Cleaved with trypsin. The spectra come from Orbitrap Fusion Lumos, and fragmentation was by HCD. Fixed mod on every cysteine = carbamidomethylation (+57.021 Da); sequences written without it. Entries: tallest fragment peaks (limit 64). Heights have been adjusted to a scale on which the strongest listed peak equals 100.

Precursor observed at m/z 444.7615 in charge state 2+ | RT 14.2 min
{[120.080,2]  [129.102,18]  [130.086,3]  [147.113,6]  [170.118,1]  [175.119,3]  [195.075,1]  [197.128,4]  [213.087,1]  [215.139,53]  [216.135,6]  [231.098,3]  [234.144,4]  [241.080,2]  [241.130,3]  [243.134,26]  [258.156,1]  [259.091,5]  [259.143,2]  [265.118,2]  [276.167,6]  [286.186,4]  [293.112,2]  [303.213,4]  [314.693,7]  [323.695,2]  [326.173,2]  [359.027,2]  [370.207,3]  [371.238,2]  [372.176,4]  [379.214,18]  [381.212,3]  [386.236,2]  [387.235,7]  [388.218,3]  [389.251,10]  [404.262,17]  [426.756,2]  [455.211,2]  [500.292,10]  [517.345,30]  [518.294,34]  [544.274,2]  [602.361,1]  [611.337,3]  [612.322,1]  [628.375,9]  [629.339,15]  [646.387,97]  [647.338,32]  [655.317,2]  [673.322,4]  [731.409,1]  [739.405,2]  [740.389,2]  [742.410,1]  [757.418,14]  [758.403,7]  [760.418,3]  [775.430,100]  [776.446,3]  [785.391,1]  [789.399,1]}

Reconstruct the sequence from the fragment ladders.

Precursor record: m/z 444.7615 | charge 2+ | neutral mass 887.508 Da.

The y series goes from the C-terminus, and its starting value is water plus a proton (19.018):
y1 147.113: +128.095 = K
y2 303.213: +156.100 = R
y3 404.262: +101.049 = T
y4 517.345: +113.083 = L/I
y5 646.387: +129.042 = E
y6 775.430: +129.043 = E
Beyond the last y ion, up to the whole peptide (MH+): 113.09 = L/I

Start at 1.007 (a proton) and follow the b series from the N-terminus:
b2 243.134: +242.127 = tentatively E + L/I, or K + N, order unknown
b3 372.176: +129.042 = E
b ion 742.410: +370.234 = a gap of unknown composition
Last b ion to MH+ minus water: 128.10 = K

With a calculated mass of 887.508 Da, IEEITRK is the matched peptide. These steps cannot tell L from I.

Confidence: 99%
Ions assigned: y6 775.43, y5 646.39, a2 215.14, y4 517.35, b2 243.13, y1-H2O 129.10, y6-H2O²⁺ 379.21, y3 404.26, y6-H2O 757.42, y5-H2O 628.38, y3-NH3 387.24, y6-NH3 758.40, y5-H2O²⁺ 314.69, y1 147.11, internal EE 259.09, b3 372.18, y2 303.21, y2-NH3 286.19, y1-NH3 130.09, y6²⁺ 388.22, internal EE-CO 231.10, internal EE-H2O 241.08, internal ITR 371.24, y5²⁺ 323.70, b6 742.41, internal TR 258.16